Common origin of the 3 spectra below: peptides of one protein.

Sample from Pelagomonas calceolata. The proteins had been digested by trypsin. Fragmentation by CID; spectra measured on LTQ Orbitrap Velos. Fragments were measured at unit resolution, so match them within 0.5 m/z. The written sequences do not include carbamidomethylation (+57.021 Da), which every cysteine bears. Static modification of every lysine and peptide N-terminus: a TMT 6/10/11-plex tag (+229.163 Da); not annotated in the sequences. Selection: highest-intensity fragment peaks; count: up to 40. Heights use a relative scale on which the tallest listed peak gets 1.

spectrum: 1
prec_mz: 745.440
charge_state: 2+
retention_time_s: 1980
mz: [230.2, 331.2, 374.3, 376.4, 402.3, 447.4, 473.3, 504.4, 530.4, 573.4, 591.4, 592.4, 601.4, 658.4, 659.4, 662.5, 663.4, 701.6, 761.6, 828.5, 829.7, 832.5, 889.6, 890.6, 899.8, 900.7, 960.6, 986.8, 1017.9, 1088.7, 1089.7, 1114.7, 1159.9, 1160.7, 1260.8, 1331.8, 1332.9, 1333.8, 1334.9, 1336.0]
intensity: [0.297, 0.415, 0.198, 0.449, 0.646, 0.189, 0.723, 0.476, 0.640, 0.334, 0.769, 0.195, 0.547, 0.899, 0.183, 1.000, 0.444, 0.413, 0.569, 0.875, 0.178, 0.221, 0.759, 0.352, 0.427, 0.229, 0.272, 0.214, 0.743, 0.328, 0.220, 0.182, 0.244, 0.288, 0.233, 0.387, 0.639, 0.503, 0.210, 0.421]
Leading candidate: TAAGAGAVASGAK, probability 99%
Interpreted peaks:
mz,ion
331.2,b1
374.3,a2
376.4,y1
402.3,b2
447.4,y2
473.3,b3
504.4,y3
530.4,b4
573.4,a5 or y4-H2O
591.4,y4
592.4,y4+i
601.4,b5
658.4,b6
659.4,b6+i
662.5,y5
663.4,y5+i
761.6,y6
828.5,b8
829.7,b8+i
832.5,y7
889.6,y8
890.6,y8+i
960.6,y9
1088.7,y11
1089.7,y11+i
1114.7,b12
1159.9,y12

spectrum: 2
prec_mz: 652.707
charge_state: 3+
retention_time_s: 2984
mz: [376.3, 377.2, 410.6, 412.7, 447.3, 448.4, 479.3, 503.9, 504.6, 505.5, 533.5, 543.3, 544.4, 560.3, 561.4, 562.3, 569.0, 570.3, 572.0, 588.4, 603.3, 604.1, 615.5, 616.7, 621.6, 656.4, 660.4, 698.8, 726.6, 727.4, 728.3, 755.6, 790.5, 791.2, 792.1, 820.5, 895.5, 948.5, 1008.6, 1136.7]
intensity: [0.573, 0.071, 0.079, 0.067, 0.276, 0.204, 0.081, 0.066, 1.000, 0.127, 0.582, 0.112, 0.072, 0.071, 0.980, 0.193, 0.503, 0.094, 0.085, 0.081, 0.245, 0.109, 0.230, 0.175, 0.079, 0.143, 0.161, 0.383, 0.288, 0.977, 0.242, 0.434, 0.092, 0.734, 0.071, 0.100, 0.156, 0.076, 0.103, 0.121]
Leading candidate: AGAGAVAPALGACVGGAK, probability 99%
Interpreted peaks:
mz,ion
376.3,y1
377.2,y1+i
410.6,y6^2
412.7,b8^2
447.3,y2
504.6,b10^2 or y3
533.5,b11^2
543.3,y4-H2O
561.4,y4
562.3,y4+i
569.0,b12^2
615.5,y11^2
656.4,b6
660.4,y5
698.8,b14^2
727.4,b7
728.3,b7+i
755.6,b16^2
791.2,b17^2
820.5,y6
895.5,b9
948.5,y8
1008.6,b10
1136.7,b12

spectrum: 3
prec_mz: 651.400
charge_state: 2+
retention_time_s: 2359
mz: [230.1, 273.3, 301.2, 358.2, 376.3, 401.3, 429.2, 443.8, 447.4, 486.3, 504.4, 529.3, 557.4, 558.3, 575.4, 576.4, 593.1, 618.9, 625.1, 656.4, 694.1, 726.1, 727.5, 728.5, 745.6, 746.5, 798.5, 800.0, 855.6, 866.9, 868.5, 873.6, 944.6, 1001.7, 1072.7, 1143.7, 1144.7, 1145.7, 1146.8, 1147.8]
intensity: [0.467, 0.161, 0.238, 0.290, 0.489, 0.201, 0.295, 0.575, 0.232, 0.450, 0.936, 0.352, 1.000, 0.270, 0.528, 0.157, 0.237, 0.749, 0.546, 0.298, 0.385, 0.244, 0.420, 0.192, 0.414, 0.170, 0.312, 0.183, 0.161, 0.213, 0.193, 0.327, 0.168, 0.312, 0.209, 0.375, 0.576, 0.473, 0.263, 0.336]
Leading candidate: AGAGAVAAGAK, probability 99%
Interpreted peaks:
mz,ion
273.3,a1
301.2,b1
358.2,b2
376.3,y1
401.3,a3
429.2,b3
447.4,y2
486.3,b4
504.4,y3
557.4,b5 or y4-H2O
575.4,y4
576.4,y4+i
656.4,b6
727.5,b7
745.6,y6
746.5,y6+i
798.5,b8
855.6,b9
873.6,y8
944.6,y9
1001.7,y10

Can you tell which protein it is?
Uncharacterized protein (PECAL_6P08020, A0A8J2X4N4).

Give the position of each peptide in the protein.
AGAGAVAPALGACVGGAK (259-276), TAAGAGAVASGAK (330-342), AGAGAVAAGAK (376-386).

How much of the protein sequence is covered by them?
Together they cover 42 out of 546 residues (8%).